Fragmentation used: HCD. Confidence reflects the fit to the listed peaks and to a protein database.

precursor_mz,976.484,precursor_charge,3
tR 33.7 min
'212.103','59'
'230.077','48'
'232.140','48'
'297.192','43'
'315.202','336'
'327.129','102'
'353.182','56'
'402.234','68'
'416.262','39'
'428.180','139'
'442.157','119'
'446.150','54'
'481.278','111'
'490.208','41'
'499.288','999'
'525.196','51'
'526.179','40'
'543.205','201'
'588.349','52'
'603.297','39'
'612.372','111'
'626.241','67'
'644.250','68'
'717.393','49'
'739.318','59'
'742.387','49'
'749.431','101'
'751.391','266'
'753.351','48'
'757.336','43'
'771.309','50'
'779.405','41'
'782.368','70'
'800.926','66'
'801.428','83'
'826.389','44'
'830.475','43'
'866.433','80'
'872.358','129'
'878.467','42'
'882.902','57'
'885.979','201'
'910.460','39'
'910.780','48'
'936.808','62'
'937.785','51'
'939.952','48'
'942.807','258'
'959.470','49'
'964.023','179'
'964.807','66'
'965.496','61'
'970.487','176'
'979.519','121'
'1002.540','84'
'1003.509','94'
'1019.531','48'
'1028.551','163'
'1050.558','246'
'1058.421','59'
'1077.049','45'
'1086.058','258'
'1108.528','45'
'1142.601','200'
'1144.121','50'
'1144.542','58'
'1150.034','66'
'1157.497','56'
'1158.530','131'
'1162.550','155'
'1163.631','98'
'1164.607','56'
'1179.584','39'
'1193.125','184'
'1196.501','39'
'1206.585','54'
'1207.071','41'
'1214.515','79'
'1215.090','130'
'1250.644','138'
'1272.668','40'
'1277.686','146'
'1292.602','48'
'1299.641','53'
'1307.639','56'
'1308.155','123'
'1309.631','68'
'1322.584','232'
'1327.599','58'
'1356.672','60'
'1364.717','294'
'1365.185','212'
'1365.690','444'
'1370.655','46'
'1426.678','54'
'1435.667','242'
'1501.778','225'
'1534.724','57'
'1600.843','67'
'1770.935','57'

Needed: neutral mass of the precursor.
Subtract 1.00728 from the m/z and multiply the result by 3: 2926.430 Da.

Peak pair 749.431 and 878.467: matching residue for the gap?
A residue mass of 129.043, that of glutamate (E), matches the observed gap of 129.036.

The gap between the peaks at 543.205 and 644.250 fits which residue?
Difference 101.045, in line with threonine (T) (residue mass 101.048).

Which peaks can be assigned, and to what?
315.202 = y3, 402.234 = y4, 499.288 = y5, 612.372 = y6, 749.431 = y7, 878.467 = y8, 979.519 = y9, 1050.558 = y10, 1163.631 = y11, 1277.686 = y12, 1364.717 = y13, 1501.778 = y14, 751.391 = y14^2+, 1600.843 = y15, 800.926 = y15^2+, 1770.935 = y17, 885.979 = y17^2+, 964.023 = y19^2+, 1028.551 = y20^2+, 1086.058 = y21^2+, 1142.601 = y22^2+, 1193.125 = y23^2+, 1250.644 = y24^2+, 1308.155 = y25^2+, 942.807 = y27^3+, 428.180 = b4, 543.205 = b5, 644.250 = b6, 757.336 = b7, 872.358 = b8, 1058.421 = b10, 1157.497 = b11, 1214.515 = b12, 1327.599 = b13, 1426.678 = b14, 782.368 = b15^2+, 882.902 = b17^2+, 1158.530 = b22^2+, 1215.090 = b23^2+, 297.192 = y3-H2O, 481.278 = y5-H2O, 742.387 = y14-H2O^2+, 1019.531 = y20-H2O^2+, 1077.049 = y21-H2O^2+, 1299.641 = y25-NH3^2+, 525.196 = b5-H2O, 526.179 = b5-NH3, 626.241 = b6-H2O, 739.318 = b7-H2O, 1196.501 = b12-H2O, 1150.034 = b22-NH3^2+, 970.487 = prec-H2O^3+, 212.103 = internal PN, 230.077 = internal ND, 327.129 = internal PND, 353.182 = internal PSPA, 442.157 = internal PNDD, 446.150 = internal NDDT, 801.428 = y15^2+ isotope

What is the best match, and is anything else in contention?
TPNDDTLDEGVGLVHSNIATEHIPSPAK (0.99)
Likely co-fragmented peptide: GGGSC(cam)VLC(cam)C(cam)GDLEATALGR (2+), giving 232.140 = y2, 416.262 = y4, 588.349 = y6, 717.393 = y7, 830.475 = y8, 1162.550 = y11, 1322.584 = y12, 1435.667 = y13